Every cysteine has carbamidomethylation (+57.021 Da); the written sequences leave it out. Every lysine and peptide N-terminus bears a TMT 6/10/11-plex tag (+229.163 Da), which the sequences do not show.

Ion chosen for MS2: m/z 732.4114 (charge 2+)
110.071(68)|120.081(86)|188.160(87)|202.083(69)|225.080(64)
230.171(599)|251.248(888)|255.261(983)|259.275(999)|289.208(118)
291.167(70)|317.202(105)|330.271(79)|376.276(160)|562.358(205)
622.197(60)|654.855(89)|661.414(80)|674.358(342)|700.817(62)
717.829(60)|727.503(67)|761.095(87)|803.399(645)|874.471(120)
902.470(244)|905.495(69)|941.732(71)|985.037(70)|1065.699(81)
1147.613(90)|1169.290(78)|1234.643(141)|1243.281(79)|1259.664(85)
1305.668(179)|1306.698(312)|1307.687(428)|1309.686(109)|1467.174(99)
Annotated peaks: y1 +K = 376.28; y2 +W = 562.36; y5 +DEV = 905.50; y7 +LE = 1147.61; b1 +S = 317.20; b4 +LED = 674.36; b5 +E = 803.40; b6 +V = 902.47; a1 = 289.21; a6 = 874.47; intact tag = 230.17
Putative peptide: SLEDEVWK [firm]
Modifications: only the fixed ones
Precursor error: +0.6 ppm
Matched intensity: 32%
Bonds covered: 6 of 7
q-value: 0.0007
From protein: Protein FAM161A (MGAL_10B076631, A0A8B6CW84)
Residues: 208-215
Species: Mytilus galloprovincialis
Residues the ladder does not order: L2-E3

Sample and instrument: Biological source: Mytilus galloprovincialis. Recorded for this sample: run type: fraction series; material: gills; mixed conditions: control, solvent control (acetone) and TDCPP 10 µg/L at 7 and 28 days; extract: high pH reversed-phase peptide fraction; fraction: fraction 3. The digestion used trypsin. Instrument: LTQ Orbitrap Elite.